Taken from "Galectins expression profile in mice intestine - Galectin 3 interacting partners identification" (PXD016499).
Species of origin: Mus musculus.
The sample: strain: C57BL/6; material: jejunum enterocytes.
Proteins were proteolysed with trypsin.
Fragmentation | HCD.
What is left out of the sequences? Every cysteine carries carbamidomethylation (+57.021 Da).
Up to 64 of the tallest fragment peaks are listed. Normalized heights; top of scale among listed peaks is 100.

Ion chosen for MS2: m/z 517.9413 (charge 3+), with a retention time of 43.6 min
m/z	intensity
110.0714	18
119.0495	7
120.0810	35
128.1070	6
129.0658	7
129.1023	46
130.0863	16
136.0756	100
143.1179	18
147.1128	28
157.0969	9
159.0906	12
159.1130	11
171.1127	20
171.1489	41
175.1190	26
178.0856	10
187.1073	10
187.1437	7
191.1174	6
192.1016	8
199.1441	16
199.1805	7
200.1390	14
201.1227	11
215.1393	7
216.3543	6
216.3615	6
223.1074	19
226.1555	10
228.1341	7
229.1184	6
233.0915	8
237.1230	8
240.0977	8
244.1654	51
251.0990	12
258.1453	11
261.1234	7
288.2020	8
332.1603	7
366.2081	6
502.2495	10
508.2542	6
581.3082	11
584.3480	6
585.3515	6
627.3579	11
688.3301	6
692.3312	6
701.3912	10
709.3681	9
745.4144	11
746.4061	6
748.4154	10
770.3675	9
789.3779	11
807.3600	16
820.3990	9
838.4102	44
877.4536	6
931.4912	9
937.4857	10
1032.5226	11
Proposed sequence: YSVAVTWGGHHIPK
Certainty: fairly confident
PTMs: none
Monoisotopic mass: 1550.7994 Da
Matched intensity: 42%
Backbone bonds with an ion: 6 of 13
Order taken from the database: Y1-S2, V3-V5, G8-I12
Marked peaks:
110.0714	18	imm(H)
119.0495	7	n/a
120.0810	35	n/a
128.1070	6	n/a
129.0658	7	n/a
129.1023	46	y1-H2O
130.0863	16	y1-NH3
136.0756	100	imm(Y)
143.1179	18	n/a
147.1128	28	y1
157.0969	9	n/a
159.0906	12	imm(W)
159.1130	11	n/a
171.1127	20	n/a
171.1489	41	n/a
175.1190	26	n/a
178.0856	10	n/a
187.1073	10	n/a
187.1437	7	n/a
191.1174	6	n/a
192.1016	8	n/a
199.1441	16	n/a
199.1805	7	n/a
200.1390	14	n/a
201.1227	11	n/a
215.1393	7	n/a
216.3543	6	n/a
216.3615	6	n/a
223.1074	19	a2
226.1555	10	y2-H2O
228.1341	7	n/a
229.1184	6	n/a
233.0915	8	b2-H2O
237.1230	8	n/a
240.0977	8	n/a
244.1654	51	y2
251.0990	12	b2
258.1453	11	int(SVA)
261.1234	7	n/a
288.2020	8	n/a
332.1603	7	b3-H2O
366.2081	6	n/a
502.2495	10	n/a
508.2542	6	y9-NH3^2+
581.3082	11	n/a
584.3480	6	n/a
585.3515	6	n/a
627.3579	11	n/a
688.3301	6	n/a
692.3312	6	n/a
701.3912	10	n/a
709.3681	9	n/a
745.4144	11	y7
746.4061	6	n/a
748.4154	10	n/a
770.3675	9	n/a
789.3779	11	b7-H2O
807.3600	16	n/a
820.3990	9	n/a
838.4102	44	n/a
877.4536	6	n/a
931.4912	9	y8
937.4857	10	n/a
1032.5226	11	y9
Likely co-fragmented peptide: VVEQGMFVK/2 at m/z 518.78, with 199.14 b2, 581.31 y5, 709.37 y6, 838.41 y7, 937.49 y8